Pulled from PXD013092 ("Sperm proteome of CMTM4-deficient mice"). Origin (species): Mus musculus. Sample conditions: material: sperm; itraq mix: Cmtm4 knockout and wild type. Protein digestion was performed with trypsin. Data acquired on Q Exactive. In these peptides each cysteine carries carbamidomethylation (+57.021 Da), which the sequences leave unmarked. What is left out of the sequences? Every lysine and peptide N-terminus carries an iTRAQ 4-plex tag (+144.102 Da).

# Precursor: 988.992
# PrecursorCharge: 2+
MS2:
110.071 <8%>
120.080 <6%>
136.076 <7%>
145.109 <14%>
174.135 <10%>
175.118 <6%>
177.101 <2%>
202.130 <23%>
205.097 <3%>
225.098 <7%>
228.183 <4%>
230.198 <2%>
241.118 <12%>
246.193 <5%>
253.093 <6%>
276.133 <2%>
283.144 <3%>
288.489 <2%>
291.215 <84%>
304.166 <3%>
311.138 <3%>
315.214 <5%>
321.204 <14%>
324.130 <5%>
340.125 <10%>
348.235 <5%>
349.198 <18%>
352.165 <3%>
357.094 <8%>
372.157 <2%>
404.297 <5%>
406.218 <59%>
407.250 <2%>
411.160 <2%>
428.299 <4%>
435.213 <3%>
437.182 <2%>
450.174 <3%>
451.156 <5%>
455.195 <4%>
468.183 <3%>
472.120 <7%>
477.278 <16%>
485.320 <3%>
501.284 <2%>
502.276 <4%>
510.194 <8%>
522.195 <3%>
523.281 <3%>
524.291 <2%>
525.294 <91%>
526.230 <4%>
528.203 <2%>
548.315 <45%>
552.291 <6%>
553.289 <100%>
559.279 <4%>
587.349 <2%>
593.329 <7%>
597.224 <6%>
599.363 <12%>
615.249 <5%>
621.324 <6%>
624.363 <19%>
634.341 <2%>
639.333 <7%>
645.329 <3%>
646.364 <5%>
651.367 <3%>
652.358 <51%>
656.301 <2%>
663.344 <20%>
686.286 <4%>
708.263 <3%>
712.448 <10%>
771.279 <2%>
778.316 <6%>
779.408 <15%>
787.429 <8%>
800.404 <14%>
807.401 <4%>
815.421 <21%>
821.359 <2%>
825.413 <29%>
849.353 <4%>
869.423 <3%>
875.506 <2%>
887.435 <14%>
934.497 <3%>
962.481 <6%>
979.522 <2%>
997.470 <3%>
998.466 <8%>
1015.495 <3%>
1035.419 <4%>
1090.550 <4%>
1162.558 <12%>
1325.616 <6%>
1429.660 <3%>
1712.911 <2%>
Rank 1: GFGFVYFQSHDAADK (confidence 0.99)
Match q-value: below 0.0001; Species: Mus musculus; Residues whose order the peaks leave open: A13-D14
Assigned peaks: 110.071 (imm H); 120.080 (imm F); 136.076 (imm Y); 145.109 (tag ion); 174.135 (a1); 177.101 (int(FG-CO)); 202.130 (b1); 205.097 (int(FG)); 225.098 (int(SH)); 253.093 (int(HD)); 276.133 (int(FQ)); 283.144 (int(YF-CO)); 291.215 (y1); 304.166 (int(GFV)); 311.138 (int(YF)); 321.204 (a2); 324.130 (int(HDA)); 340.125 (int(SHD)); 349.198 (b2); 352.165 (int(FGF)); 406.218 (b3); 411.160 (int(SHDA)); 435.213 (y7-H2O^2+); 468.183 (int(QSHD)); 477.278 (y3); 525.294 (a4); 526.230 (int(YFQS)); 548.315 (y4); 553.289 (b4); 624.363 (a5); 634.341 (b5-H2O); 645.329 (y5-H2O); 652.358 (b5); 663.344 (y5); 787.429 (a6); 800.404 (y6); 815.421 (b6); 869.423 (y7-H2O); 887.435 (y7); 934.497 (a7); 962.481 (b7); 997.470 (y8-H2O); 998.466 (y8-NH3); 1015.495 (y8); 1090.550 (b8); 1162.558 (y9); 1325.616 (y10); 1429.660 (b11)